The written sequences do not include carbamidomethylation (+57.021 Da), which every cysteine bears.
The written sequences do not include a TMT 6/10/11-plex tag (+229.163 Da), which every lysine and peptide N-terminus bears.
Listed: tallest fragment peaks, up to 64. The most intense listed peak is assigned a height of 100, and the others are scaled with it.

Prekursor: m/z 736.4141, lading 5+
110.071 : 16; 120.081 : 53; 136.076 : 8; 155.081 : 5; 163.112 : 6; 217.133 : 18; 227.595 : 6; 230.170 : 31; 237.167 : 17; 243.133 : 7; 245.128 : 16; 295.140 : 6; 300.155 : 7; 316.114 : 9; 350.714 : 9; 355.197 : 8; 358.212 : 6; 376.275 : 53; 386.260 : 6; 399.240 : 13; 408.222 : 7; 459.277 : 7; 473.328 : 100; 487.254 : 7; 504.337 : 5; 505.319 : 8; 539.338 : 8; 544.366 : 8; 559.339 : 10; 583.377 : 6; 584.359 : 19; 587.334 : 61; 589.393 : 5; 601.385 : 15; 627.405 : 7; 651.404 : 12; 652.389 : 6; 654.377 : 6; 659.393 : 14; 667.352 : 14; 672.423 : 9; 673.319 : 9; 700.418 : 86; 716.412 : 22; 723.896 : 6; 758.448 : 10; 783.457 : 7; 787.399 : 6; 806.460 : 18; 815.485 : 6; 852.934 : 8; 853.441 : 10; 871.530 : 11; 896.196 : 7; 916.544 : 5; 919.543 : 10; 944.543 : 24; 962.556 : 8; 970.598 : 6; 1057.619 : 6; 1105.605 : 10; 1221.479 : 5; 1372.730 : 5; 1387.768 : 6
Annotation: 376.275 y(1)+, 473.328 y(2)+, 237.167 y(2)++, 601.385 y(3)+, 716.412 y(4)+, 815.485 y(5)+, 962.556 y(6)+, 1387.768 y(11)+, 459.277 b(3)+, 587.334 b(4)+, 700.418 b(5)+, 944.543 b(7)+, 1057.619 b(8)+, 1372.730 b(11)+, 583.377 y(3)-H2O+, 584.359 y(3)-NH3+, 399.240 y(5)-H2O++, 559.339 a(4)+, 672.423 a(5)+, 916.544 a(7)+, 155.081 internal-PG, 217.133 internal-PF-CO, 243.133 internal-LE, 245.128 internal-PF, 300.155 internal-LEG, 316.114 internal-EGE, 355.197 internal-PGLS, 358.212 internal-LPF, 487.254 internal-PFLE, 544.366 internal-SVK, 659.393 internal-DSVK, 673.319 internal-PFLEGE, 120.081 immonium F, 230.170 tag ion
Hits:
  TAGQLPFLEGEIFDSVKPGLSAFVDQPK - fairly confident
Modified residues: only the fixed ones; Theoretical neutral mass: 3677.0325 Da; Intensity explained: 73%; Bond coverage: 13 of 27; Source protein: Ectonucleoside triphosphate diphosphohydrolase 5 (Entpd5, Q9WUZ9); Location: 70-97; Taxon: Mus musculus; Measured neutral mass: 3677.034 Da
Apparently also in the isolation window: LLGNMIVIVLGHHLGKDFTPAAQAAFQK/5 at m/z 736.23, with 504.337 y(2)+, 627.405 b(4)+, 651.404 y(3)+, 871.530 b(6)+, 970.598 b(7)+

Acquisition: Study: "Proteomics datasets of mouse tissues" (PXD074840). Sampled organism(s): Mus musculus. Sample conditions: strain: C57BL/6N; sex: male and female mixed in TMT set. Proteolysis was carried out with trypsin. Measured on Orbitrap Exploris 240 (HCD).